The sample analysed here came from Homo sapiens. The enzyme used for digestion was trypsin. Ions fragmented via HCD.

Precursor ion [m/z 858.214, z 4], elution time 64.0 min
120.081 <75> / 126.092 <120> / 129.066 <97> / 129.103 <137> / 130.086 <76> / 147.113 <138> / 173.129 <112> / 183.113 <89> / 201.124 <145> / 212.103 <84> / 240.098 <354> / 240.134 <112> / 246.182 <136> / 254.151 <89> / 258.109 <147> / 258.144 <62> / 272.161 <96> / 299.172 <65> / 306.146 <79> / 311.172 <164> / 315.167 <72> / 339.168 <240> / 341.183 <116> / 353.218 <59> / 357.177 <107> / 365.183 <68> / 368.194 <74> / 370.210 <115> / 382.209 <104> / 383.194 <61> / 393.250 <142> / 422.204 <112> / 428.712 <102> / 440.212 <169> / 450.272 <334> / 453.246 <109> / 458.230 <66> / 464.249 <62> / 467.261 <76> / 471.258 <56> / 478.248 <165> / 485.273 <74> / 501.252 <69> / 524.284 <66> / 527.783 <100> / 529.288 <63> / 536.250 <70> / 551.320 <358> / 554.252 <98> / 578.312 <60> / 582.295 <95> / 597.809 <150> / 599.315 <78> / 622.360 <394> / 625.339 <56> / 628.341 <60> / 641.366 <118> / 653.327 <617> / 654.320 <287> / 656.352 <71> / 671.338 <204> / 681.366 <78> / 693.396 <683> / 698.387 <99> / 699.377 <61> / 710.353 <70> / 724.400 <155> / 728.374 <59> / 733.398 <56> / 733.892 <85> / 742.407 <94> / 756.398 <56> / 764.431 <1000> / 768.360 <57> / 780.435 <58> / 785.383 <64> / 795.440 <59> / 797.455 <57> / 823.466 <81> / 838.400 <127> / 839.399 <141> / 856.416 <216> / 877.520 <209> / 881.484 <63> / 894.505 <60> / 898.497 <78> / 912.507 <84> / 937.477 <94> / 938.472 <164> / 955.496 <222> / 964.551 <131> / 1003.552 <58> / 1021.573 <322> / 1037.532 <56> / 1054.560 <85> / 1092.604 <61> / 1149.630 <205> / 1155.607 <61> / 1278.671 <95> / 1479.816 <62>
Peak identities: imm F (120.081) | imm K(ac)-NH3 (126.092) | internal GA (129.066) | y1-H2O (129.103) | y1-NH3 (130.086) | y1 (147.113) | internal VT-CO (173.129) | internal VT-H2O (183.113) | internal VT (201.124) | b2-H2O (240.098) | internal VTG-H2O (240.134) | y2 (246.182) | internal K(ac)T-H2O (254.151) | b2 (258.109) | internal VTG (258.144) | internal K(ac)T (272.161) | internal QK(ac) (299.172) | internal TGF (306.146) | internal VTN (315.167) | b3-H2O (339.168) | b3 (357.177) | internal AQK(ac) (370.210) | y3 (393.250) | b4-H2O (440.212) | y4 (450.272) | b4 (458.230) | internal AQK(ac)T (471.258) | y5 (551.320) | b5-H2O (554.252) | y6 (622.360) | b6-H2O (653.327) | b6-NH3 (654.320) | b6 (671.338) | y7 (693.396) | b7-H2O (710.353) | y8 (764.431) | b8-NH3 (768.360) | b8 (785.383) | b9-H2O (838.400) | b9-NH3 (839.399) | b9 (856.416) | y9 (877.520) | b10-H2O (937.477) | b10-NH3 (938.472) | b10 (955.496) | y10 (964.551) | y11-H2O (1003.552) | y11 (1021.573) | b11-NH3 (1037.532) | b11 (1054.560) | y12 (1092.604) | y13 (1149.630) | b12 (1155.607) | y14 (1278.671)
Top hit: EQVTNVGGAVVTGVTAVAQK(ac)TVEGAGSIAAATGFVK
Chance of being right: 99%
PTMs: acetylation on K20; Intensity explained: 71%; Bond coverage: 23 of 35; Order not fixed by the main ion series: E1-Q2, N5-V6, G13-V22